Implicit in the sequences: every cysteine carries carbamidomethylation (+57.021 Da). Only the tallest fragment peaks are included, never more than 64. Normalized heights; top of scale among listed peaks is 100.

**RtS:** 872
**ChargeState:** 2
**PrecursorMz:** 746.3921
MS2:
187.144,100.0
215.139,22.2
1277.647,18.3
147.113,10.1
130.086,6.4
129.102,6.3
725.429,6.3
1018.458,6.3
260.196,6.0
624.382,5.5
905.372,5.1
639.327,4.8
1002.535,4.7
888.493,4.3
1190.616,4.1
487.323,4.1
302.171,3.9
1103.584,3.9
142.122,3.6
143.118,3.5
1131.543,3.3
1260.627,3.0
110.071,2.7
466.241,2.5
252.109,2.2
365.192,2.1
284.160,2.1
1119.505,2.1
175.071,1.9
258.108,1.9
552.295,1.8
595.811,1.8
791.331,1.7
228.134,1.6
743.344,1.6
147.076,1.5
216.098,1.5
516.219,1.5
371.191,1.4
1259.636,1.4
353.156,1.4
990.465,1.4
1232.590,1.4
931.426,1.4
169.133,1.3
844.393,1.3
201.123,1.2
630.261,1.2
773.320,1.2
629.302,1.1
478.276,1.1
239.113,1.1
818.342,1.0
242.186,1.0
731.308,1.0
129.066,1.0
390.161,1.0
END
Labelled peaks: 147.113 = y(1) +K, 260.196 = y(2) +I, 487.323 = y(4) +NI, 624.382 = y(5) +H, 725.429 = y(6) +T, 888.493 = y(7) +Y, 1002.535 = y(8) +N, 1103.584 = y(9) +T, 552.295 = y(9)^2, 1190.616 = y(10) +S, 595.811 = y(10)^2, 1277.647 = y(11) +S, 639.327 = y(11)^2, 215.139 = b(2) +TI, 302.171 = b(3) +S, 1119.505 = b(10), 1232.590 = b(11) +I, 129.102 = y(1)-H2O, 130.086 = y(1)-NH3, 242.186 = y(2)-H2O, 1259.636 = y(11)-H2O, 1260.627 = y(11)-NH3, 284.160 = b(3)-H2O, 371.191 = b(4)-H2O, 187.144 = a(2), 147.076 = internal SS-CO, 175.071 = internal SS, 201.123 = internal IS, 216.098 = internal TN, 228.134 = internal NI, 239.113 = internal TH, 252.109 = internal HN, 353.156 = internal THN, 365.192 = internal HNI, 390.161 = internal SSTN, 466.241 = internal THNI, 478.276 = internal HNII, 516.219 = internal NYTH, 110.071 = immonium H
Candidates:
#1 TISSTNYTHNIIK (secure, 99%)
Mods: none; Chemical formula: C65H106N18O22; Precursor error: -2.2 ppm; Backbone bonds with an ion: 11 of 12; From protein: Prolow-density lipoprotein receptor-related protein 1-like beta-propeller domain-containing protein (Cthe_2422, A3DI45); Residues: 131-143; Species: Acetivibrio thermocellus; Measured neutral mass: 1490.770 Da; Stretches of unproven order: T1-I2

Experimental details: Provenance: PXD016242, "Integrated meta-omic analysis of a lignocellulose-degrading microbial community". Sample conditions: organism: SEM1b microbial consortium (Ruminiclostridium thermocellum, Coprothermobacter proteolyticus, Methanothermobacter thermautotrophicus and others); material: cells from culture; medium: spruce cellulose medium; time: 13 h. Proteolysis: trypsin. Acquired on Q Exactive with HCD.